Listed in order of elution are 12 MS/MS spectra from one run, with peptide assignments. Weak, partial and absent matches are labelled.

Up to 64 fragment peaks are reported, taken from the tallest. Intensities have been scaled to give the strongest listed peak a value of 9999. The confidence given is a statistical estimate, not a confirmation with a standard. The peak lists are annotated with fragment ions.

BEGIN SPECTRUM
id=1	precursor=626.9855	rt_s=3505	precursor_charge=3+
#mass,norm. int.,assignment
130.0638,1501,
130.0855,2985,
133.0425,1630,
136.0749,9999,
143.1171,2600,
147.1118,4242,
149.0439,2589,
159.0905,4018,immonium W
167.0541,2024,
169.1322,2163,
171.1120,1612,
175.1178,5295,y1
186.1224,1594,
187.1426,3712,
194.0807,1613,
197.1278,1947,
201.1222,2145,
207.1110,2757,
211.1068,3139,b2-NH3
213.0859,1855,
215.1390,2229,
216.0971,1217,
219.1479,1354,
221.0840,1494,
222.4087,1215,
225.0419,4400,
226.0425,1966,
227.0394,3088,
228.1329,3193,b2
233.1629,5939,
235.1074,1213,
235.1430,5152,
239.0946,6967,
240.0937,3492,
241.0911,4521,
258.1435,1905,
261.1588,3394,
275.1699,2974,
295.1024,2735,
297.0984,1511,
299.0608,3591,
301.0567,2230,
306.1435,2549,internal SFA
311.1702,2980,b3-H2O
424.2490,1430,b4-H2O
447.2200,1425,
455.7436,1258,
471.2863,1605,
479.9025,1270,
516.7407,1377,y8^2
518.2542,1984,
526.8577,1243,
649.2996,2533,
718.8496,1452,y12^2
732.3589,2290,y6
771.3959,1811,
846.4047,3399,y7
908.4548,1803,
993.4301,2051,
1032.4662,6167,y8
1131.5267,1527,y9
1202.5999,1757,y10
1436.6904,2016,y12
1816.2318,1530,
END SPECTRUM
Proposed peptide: VQTISFAVWNGENKER with an M+1 precursor
Confidence: good
Competing matches: none found
Theoretical neutral mass: 1876.9432 Da
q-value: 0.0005

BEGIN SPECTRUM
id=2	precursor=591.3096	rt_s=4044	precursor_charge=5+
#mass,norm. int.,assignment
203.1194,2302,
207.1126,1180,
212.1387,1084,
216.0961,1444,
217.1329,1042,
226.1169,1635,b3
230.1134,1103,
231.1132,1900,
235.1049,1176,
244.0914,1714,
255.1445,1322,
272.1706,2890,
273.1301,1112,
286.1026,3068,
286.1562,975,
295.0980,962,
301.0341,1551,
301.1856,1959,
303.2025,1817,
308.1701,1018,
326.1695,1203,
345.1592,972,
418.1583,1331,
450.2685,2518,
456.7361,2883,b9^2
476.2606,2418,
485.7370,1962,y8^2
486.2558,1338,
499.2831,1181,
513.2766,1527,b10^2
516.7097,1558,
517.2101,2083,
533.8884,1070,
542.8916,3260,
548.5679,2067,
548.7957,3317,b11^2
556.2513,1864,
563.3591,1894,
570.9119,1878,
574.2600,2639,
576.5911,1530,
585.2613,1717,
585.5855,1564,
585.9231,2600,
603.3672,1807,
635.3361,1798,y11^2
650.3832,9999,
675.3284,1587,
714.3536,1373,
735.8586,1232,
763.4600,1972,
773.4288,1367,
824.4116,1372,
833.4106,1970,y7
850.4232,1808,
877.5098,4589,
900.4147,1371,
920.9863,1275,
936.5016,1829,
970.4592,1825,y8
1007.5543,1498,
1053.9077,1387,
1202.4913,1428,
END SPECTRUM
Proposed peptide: GPAVAHELHLAPVEFNVTVHGETYHVK with an M+1 precursor
Confidence: good
Competing matches: none found
Theoretical neutral mass: 2950.5090 Da
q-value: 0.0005

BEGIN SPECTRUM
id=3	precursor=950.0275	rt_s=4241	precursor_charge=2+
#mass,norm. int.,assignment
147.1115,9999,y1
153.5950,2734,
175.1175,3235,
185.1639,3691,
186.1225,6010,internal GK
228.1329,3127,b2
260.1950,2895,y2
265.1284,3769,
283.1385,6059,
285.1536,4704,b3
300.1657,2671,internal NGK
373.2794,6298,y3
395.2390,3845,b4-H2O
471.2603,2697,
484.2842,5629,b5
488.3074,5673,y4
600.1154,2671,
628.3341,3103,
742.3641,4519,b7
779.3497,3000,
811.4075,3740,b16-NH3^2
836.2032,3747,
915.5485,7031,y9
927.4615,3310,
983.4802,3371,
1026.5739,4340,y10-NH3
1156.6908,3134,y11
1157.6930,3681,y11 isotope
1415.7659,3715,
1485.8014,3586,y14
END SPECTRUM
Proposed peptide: INGKAEEIQGGTVLDLLK with an M+1 precursor
Confidence: firm
Competing matches: none found
Theoretical neutral mass: 1897.0520 Da
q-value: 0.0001

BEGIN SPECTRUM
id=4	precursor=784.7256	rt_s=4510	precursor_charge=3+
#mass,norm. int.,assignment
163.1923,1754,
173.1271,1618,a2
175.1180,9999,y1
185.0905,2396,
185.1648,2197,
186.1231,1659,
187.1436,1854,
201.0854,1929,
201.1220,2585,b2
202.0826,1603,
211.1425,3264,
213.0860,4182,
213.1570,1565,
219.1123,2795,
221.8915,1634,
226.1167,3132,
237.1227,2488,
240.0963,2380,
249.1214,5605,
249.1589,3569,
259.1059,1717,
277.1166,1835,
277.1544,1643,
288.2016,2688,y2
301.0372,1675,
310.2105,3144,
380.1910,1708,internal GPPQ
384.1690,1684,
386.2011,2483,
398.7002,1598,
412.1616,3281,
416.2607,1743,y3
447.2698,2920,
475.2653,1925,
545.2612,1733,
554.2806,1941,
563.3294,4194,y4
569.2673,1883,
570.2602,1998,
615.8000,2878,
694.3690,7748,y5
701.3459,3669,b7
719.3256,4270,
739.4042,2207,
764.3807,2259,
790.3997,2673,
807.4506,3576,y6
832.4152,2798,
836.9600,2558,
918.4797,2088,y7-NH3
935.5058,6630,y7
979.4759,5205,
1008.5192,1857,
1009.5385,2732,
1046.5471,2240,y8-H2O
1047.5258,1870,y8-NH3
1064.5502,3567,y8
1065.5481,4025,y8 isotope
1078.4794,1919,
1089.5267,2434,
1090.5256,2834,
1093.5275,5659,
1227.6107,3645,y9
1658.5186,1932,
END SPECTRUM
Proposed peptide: LSEKGEGPPQTYEQLMFQIR with an M+1 precursor
Confidence: firm
Competing matches: none found
Theoretical neutral mass: 2350.1627 Da
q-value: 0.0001

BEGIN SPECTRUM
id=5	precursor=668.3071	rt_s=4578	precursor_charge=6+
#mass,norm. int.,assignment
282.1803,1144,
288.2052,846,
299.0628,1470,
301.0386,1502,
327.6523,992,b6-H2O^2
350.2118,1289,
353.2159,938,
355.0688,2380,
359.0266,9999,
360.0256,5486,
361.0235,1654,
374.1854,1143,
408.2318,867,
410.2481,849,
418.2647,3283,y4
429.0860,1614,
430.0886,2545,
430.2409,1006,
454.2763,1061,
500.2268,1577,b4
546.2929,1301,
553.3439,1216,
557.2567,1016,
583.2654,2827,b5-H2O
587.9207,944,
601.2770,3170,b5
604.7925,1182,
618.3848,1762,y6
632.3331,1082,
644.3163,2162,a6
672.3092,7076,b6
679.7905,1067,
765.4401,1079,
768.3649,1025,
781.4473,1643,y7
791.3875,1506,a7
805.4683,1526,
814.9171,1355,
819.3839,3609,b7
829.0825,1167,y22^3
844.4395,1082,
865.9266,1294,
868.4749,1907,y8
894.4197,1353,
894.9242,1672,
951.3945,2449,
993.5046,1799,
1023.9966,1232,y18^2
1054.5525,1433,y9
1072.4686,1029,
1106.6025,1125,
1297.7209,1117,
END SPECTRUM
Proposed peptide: DRPMTAFMADDHMTVTHDDSARPDHVWSYSLGLTK with an M+1 precursor
Confidence: good
Competing matches: none found
Theoretical neutral mass: 4002.8087 Da
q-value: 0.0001

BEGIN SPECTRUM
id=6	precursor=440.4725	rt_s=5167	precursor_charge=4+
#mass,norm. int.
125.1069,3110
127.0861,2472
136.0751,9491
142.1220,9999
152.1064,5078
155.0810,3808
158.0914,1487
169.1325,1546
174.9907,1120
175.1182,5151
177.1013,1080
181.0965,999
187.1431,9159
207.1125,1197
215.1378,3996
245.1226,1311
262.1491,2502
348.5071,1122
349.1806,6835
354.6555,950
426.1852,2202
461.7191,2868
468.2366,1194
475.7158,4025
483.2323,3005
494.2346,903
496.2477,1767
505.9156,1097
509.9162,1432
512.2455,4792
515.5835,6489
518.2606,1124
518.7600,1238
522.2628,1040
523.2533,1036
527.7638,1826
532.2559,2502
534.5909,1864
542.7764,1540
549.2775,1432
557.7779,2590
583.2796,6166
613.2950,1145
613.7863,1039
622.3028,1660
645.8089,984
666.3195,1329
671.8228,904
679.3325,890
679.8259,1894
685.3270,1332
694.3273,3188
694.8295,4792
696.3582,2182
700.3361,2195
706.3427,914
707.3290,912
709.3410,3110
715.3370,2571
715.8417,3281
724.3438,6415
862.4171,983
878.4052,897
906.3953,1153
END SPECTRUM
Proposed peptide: no reliable match

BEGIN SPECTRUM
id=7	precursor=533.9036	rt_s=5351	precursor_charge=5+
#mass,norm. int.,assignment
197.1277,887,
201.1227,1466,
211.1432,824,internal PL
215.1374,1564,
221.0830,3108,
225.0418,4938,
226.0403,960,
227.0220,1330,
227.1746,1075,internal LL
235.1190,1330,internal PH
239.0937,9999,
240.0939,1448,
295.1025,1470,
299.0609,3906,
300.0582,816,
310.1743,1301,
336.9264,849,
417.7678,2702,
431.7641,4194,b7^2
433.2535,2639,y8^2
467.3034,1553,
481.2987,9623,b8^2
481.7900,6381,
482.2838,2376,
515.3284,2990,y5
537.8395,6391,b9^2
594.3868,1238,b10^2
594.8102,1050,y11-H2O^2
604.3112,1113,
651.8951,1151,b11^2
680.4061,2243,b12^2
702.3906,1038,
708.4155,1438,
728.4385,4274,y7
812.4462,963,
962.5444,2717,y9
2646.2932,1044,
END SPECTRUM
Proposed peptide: RREPPLLVILDGVEDPHNVGAVLR with an M+1 precursor
Confidence: good
Competing matches: none found
Theoretical neutral mass: 2663.4871 Da
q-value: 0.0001

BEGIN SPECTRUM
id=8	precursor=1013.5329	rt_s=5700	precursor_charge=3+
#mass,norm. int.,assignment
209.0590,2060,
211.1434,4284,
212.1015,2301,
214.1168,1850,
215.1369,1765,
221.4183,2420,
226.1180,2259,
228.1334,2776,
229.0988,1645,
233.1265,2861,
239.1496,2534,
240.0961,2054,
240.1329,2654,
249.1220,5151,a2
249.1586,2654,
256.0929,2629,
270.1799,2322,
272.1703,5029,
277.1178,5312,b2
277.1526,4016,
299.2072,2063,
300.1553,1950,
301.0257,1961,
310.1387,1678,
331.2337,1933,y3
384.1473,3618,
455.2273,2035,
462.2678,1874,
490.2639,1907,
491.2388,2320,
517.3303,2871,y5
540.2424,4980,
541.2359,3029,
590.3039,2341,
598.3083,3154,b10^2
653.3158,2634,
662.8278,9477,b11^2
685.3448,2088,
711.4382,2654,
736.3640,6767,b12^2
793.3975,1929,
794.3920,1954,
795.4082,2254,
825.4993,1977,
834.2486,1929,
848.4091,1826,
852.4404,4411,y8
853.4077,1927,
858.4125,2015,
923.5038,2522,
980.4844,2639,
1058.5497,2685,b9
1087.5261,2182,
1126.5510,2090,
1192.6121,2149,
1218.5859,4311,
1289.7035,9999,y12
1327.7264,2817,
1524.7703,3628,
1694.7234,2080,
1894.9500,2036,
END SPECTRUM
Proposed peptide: FEEQKPISVHEFLYPLVQGYDSVALK with an M+2 precursor
Confidence: good
Competing matches: none found
Theoretical neutral mass: 3035.5644 Da
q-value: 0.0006

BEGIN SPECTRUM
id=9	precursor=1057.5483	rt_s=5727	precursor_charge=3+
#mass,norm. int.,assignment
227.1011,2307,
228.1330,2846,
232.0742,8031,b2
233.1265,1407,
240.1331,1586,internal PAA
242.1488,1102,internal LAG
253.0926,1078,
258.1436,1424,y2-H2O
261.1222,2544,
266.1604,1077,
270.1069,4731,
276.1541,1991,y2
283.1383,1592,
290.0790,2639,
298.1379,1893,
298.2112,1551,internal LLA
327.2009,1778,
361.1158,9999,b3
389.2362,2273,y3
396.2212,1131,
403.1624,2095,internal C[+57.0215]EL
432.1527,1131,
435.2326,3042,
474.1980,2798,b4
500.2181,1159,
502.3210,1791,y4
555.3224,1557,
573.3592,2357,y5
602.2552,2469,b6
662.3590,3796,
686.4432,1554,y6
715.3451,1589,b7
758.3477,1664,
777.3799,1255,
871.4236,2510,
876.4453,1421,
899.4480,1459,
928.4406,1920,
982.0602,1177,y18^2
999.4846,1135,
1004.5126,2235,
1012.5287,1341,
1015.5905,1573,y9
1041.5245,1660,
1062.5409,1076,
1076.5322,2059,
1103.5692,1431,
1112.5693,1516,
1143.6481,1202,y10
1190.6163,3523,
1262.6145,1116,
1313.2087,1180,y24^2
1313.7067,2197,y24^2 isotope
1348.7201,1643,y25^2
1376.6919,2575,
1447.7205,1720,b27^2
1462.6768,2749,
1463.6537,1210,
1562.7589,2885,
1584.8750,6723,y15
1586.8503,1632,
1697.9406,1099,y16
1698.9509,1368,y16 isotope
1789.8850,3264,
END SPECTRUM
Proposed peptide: AC[+57.0215]ELAGIYVDDHKLPAATTQSELLALIEK with an M+1 precursor
Confidence: firm
Competing matches: none found
Theoretical neutral mass: 3168.6377 Da
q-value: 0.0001

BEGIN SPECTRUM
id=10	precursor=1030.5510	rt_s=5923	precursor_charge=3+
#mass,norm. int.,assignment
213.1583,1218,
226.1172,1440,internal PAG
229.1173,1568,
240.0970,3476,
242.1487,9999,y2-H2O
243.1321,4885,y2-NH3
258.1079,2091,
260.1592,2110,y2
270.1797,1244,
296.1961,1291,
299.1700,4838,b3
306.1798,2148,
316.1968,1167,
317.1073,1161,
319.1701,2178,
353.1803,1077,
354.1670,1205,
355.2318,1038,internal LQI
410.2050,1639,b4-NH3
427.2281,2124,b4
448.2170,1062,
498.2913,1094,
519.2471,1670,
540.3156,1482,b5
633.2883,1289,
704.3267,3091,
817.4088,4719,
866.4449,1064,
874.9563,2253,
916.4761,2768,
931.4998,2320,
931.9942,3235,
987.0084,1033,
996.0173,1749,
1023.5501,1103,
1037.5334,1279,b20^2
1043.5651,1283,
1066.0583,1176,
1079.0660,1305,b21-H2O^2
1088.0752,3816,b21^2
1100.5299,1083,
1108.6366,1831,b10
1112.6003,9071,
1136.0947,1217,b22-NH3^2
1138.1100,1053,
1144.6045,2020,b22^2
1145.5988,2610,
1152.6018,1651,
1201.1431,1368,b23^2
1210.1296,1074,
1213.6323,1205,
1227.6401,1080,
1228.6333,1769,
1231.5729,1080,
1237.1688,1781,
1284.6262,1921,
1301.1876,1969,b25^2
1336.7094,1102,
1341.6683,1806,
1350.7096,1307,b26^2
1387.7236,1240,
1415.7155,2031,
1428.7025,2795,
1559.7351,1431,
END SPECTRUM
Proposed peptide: GQLQIAEIVRPQPAGASGYHTIIAEVEQI with an M+1 precursor
Confidence: good
Competing matches: none found
Theoretical neutral mass: 3087.6353 Da
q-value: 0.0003

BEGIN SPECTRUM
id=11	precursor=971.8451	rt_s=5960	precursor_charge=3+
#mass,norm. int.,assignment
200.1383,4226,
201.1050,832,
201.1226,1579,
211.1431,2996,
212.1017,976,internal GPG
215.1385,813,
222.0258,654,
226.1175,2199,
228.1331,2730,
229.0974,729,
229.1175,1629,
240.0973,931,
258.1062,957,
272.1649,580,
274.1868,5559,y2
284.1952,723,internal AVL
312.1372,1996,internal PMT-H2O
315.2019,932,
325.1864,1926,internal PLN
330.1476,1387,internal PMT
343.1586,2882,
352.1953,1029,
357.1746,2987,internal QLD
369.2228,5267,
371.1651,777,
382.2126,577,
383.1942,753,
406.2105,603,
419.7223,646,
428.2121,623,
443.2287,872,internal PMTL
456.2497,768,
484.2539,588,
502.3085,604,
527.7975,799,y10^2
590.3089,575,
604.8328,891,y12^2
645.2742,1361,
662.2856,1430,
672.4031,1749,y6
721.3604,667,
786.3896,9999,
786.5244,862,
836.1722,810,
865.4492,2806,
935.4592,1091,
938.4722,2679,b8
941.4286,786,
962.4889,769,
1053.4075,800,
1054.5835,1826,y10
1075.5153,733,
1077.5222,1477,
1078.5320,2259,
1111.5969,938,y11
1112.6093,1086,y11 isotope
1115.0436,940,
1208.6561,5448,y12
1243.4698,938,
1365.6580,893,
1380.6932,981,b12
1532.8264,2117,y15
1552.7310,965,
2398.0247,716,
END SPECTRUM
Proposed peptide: KQLDC[+57.0215]PPVPMTLPLNPGPGIDAVLDVR with an M+1 precursor
Confidence: good
Competing matches: none found
Theoretical neutral mass: 2911.5300 Da
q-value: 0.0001

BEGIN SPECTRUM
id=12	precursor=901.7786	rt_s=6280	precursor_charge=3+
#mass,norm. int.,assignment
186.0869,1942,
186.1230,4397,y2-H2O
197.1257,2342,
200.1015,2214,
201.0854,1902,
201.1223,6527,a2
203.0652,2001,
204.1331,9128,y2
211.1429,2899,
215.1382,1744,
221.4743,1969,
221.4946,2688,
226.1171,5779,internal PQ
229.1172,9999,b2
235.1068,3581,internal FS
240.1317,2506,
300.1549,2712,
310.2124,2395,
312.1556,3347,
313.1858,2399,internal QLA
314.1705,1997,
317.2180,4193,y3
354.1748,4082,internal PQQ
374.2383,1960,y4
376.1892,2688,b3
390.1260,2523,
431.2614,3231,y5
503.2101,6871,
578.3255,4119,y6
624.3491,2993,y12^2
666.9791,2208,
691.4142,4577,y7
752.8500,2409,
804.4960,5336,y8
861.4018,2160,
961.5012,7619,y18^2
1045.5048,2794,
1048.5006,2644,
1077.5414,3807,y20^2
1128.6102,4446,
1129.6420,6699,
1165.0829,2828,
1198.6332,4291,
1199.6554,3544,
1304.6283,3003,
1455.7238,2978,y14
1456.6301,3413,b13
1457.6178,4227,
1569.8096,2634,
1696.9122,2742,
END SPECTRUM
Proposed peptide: LDFSSMTPQQLADEGEKIIFGGIGK + a sodium ion in place of a proton (+21.982 Da) (site open)
Confidence: good
Competing matches: none found

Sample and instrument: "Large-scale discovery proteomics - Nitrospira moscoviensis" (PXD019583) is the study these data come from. Taxon: Nitrospira moscoviensis. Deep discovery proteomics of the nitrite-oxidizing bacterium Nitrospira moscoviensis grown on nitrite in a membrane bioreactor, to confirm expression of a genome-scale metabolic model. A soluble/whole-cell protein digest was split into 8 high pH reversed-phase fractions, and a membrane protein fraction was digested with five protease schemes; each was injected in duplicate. Conditions of this sample: run type: fraction series; strain: M-1; genome: NZ_CP011801.1; material: cells; medium: NOB mineral salts medium with nitrite; setting: membrane bioreactor, steady state; extract: soluble protein fraction, high pH reversed-phase fractionated; fraction: high pH fraction 6. Peptides were generated by digestion with trypsin. These spectra were measured on Q Exactive.